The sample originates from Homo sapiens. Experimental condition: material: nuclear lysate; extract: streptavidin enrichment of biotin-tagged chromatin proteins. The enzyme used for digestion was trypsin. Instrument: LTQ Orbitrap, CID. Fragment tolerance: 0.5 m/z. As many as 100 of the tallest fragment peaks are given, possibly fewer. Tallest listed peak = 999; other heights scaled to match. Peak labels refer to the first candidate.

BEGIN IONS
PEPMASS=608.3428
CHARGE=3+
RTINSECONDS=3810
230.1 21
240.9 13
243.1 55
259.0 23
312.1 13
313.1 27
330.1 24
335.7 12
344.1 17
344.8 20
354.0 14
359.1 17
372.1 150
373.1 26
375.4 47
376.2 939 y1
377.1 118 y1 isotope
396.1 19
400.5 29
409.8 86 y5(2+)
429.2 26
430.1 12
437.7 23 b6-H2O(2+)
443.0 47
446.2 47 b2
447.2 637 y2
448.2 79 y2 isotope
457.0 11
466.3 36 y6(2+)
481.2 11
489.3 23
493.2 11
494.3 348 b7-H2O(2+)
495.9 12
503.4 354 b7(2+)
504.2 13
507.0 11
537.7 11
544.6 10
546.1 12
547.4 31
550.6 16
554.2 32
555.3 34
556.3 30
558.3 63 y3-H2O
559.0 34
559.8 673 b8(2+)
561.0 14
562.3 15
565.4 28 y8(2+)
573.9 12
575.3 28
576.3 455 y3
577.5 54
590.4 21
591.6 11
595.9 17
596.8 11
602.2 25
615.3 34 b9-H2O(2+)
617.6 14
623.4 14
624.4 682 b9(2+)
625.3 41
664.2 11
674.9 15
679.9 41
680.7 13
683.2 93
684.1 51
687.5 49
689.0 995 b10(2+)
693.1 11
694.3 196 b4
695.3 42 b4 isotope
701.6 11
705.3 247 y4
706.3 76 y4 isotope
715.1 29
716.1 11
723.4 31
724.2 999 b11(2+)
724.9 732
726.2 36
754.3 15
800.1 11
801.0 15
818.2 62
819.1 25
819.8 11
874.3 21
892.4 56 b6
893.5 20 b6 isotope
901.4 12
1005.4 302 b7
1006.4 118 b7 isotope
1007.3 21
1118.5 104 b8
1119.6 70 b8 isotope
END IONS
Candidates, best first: {"(tmt)-SETFPTILEEAK(tmt)": "confident, 99%"}
PTMs: a TMT 6/10/11-plex tag on the N-terminus and a TMT 6/10/11-plex tag on K12
Molecular formula: C77[13C]8H137N15[15N]2O26
Precursor mass error: -3.5 ppm
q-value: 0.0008
Source protein: Protein diaphanous homolog 1 (DIAPH1, O60610)
Species: Homo sapiens
Order not shown by the fragments: S1-E2, T3-F4, P5-T6